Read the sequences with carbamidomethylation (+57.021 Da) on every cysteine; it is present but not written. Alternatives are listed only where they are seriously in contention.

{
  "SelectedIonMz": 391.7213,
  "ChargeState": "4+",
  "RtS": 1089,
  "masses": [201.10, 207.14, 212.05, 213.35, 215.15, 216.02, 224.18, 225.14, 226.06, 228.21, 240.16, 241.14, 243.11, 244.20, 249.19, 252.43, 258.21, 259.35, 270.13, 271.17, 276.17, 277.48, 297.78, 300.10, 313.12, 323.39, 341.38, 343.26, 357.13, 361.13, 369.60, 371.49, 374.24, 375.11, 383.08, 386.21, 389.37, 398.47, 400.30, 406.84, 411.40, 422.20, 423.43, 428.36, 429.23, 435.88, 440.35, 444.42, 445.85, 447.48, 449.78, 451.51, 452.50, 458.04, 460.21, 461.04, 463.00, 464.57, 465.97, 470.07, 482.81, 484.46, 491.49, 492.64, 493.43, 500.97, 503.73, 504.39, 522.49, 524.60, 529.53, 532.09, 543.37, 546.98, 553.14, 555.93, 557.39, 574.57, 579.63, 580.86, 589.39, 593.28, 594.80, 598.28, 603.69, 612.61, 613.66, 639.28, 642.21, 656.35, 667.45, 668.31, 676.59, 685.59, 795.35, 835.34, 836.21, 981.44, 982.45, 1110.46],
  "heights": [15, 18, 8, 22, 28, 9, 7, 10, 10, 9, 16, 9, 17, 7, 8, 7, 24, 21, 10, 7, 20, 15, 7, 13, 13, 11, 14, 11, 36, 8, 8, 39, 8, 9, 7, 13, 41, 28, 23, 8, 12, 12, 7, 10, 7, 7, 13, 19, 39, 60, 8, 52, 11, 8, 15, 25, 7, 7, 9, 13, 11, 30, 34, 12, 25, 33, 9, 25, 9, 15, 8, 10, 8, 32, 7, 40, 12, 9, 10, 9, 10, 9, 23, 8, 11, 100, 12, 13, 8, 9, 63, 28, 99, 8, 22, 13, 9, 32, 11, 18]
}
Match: IVKLEGEKYDLEK, probability 99%
Modified residues: none; Theoretical neutral mass: 1562.8556 Da; Matched intensity: 36%; Cleavages seen: 11 of 12; Source protein: Troponin T (tnt-2, Q7Z072); Measured neutral mass: 1562.856 Da; Order not shown by the fragments: E12-K13
Explained peaks: b2 213.35, y2-H2O 258.21, y2 276.17, b3-H2O 323.39, b3 341.38, y3 389.37, y6++ 398.47, y11+++ 451.51, y7++ 463.00, y12+++ 484.46, y8++ 491.49, y4 504.39, y9++ 555.93, y10++ 612.61, y5 667.45, y5 isotope 668.31, y11++ 676.59

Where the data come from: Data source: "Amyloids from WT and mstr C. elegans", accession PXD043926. The sample was prepared from Caenorhabditis elegans. Conditions of this sample: strain: N2; genotype: wild type; material: whole worms; time: young adult; extract: amyloid enrichment (water-recovered, NaCl-precipitated insoluble fraction). Digested with trypsin. Instrument used: Orbitrap Fusion Lumos. Fragmentation used: HCD. The fragment scans are low resolution (about ±0.5 m/z).